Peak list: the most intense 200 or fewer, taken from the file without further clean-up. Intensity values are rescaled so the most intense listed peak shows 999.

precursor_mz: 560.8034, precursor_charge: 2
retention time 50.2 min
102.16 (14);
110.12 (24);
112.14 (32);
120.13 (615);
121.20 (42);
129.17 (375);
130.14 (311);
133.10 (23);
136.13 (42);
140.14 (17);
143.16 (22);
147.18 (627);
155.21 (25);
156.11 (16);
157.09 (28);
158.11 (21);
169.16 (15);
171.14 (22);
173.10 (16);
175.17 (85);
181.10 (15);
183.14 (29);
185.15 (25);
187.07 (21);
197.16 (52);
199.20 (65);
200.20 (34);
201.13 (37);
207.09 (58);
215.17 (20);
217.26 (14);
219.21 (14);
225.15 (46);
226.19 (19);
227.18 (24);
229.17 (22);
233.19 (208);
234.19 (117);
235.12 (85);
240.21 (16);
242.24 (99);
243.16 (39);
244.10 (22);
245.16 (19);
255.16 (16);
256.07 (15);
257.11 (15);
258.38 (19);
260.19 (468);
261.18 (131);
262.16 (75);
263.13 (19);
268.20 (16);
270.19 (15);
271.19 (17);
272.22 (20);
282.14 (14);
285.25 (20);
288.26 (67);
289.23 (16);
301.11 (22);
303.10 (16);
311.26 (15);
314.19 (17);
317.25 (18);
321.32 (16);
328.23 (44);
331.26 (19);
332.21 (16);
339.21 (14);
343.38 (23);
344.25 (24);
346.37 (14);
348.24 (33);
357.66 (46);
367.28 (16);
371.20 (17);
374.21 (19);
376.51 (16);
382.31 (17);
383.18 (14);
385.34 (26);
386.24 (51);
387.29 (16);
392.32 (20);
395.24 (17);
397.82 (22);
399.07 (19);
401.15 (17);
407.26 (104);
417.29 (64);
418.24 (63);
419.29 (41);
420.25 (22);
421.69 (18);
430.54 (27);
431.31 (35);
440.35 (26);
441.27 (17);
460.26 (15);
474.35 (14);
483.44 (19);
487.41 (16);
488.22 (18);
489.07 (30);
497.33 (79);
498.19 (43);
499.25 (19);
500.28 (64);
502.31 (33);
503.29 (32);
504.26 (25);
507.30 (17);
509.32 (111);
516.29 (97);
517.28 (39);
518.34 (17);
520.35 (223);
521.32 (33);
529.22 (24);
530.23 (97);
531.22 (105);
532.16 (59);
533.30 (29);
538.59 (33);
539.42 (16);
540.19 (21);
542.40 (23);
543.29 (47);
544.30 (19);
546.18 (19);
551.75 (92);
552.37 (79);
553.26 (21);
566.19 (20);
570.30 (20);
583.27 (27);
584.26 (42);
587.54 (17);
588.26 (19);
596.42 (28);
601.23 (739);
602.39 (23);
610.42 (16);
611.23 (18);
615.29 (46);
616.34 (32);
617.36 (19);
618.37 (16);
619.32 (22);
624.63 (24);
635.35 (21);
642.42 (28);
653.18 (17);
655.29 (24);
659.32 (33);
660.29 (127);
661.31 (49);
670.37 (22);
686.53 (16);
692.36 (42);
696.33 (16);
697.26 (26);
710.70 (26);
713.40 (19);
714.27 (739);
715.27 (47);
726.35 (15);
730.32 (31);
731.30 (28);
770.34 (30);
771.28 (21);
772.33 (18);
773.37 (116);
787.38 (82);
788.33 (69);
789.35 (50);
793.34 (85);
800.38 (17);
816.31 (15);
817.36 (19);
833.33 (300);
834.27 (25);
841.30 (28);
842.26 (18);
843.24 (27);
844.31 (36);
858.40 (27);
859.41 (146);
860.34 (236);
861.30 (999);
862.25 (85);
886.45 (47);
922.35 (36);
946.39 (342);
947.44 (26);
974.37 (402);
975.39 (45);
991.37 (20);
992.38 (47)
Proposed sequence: [Acetyl]-REGTDLFLK
P(correct): 0.35
Interpreted peaks:
- b7, 861.30
- b6, 714.27
- b5, 601.23
- y1, 147.18
- immonium F, 120.13
- y2, 260.19
- b8, 974.37
- y1-H2O, 129.17
- y4, 520.35
- y3, 407.26
- y2-H2O, 242.24
- precursor-H2O++, 551.75
- b7 iso1, 862.25
- y7, 793.34
- b1, 199.20
- b6 iso1, 715.27
- b8 iso1, 975.39
- b2, 328.23
- b5-NH3, 584.26
- y4 iso1, 521.32
- b5-H2O, 583.27
- b6-NH3, 697.26
- b5 iso1, 602.39
- a1, 171.14
- y5, 635.35

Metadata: Derived from Salmonella phage SPN3US. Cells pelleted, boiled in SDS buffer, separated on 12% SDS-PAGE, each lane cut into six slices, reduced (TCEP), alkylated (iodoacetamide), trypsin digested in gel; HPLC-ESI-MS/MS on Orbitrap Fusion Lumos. Conditions of this sample: material: cells; medium: M9CA medium with glucose. The sample was digested using trypsin. Spectrometer: Orbitrap Fusion Lumos. Fragments were measured at unit resolution, so match them within 0.5 m/z.